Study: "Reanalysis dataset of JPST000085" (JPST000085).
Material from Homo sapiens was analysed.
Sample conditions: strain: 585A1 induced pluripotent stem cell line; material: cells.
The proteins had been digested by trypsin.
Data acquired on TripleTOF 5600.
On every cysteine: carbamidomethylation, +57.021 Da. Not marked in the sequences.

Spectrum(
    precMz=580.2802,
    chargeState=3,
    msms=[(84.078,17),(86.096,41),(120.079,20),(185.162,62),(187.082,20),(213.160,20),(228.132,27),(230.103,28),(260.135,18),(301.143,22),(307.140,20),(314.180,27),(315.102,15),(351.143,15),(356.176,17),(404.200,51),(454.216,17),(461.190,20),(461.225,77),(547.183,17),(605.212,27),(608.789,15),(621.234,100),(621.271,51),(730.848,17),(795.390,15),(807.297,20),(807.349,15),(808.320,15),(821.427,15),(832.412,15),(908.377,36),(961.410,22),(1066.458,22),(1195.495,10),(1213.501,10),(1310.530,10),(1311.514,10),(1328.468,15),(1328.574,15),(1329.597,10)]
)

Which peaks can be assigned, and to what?
307.140 y2+, 404.200 y3+, 461.225 y4+, 908.377 y7+, 1066.458 y9+, 1213.501 y10+, 213.160 b2+, 961.410 y8-H2O+, 1195.495 y10-H2O+, 1310.530 y11-H2O+, 1311.514 y11-NH3+, 185.162 a2+, 86.096 imm(L/I), 120.079 imm(F)

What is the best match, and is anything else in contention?
* LVVVDFSATWCGPCK - 0.99